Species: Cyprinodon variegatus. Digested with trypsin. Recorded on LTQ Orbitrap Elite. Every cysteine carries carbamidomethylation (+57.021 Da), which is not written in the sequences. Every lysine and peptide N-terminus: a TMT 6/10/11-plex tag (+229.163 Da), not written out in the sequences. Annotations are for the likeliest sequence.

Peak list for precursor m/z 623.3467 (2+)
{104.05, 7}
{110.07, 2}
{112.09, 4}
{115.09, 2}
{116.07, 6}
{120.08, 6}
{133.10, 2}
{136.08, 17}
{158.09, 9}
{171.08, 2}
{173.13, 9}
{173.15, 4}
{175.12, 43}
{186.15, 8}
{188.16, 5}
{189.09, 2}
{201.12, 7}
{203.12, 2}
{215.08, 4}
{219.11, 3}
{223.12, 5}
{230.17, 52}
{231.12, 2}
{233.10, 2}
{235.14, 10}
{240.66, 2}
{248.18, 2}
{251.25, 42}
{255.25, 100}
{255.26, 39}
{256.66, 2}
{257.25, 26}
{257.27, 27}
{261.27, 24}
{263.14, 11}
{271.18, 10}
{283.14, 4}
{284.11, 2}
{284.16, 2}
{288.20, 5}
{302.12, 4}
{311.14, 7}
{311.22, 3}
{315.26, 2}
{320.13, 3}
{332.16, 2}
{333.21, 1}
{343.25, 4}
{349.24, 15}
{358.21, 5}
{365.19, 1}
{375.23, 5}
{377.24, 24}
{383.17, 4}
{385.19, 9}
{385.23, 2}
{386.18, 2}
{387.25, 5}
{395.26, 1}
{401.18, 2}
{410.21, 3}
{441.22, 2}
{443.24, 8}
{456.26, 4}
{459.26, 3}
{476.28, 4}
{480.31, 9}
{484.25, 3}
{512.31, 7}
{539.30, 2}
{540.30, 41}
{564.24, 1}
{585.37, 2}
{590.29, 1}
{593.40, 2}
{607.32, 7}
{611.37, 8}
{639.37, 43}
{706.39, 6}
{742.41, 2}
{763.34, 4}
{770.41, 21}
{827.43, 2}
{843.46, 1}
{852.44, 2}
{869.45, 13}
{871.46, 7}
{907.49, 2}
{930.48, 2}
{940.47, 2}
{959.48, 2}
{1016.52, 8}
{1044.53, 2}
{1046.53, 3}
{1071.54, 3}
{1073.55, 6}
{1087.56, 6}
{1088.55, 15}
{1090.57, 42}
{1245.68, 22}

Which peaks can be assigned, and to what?
175.12 -> y1, 288.20 -> y2, 375.23 -> y3, 476.28 -> y4, 607.32 -> y5, 706.39 -> y6, 869.45 -> y7, 377.24 -> b1, 540.30 -> b2, 639.37 -> b3, 770.41 -> b4, 871.46 -> b5, 158.09 -> y1-NH3, 271.18 -> y2-NH3, 358.21 -> y3-NH3, 459.26 -> y4-NH3, 590.29 -> y5-NH3, 349.24 -> a1, 512.31 -> a2, 611.37 -> a3, 843.46 -> a5, 1245.68 -> prec, 302.12 -> internal-MTS-H2O, 320.13 -> internal-MTS, 332.16 -> internal-VMT, 104.05 -> imm M, 112.09 -> imm R-NH3, 120.08 -> imm F, 136.08 -> imm Y, 230.17 -> tag ion

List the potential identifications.
1. FYVMTSLR - 99%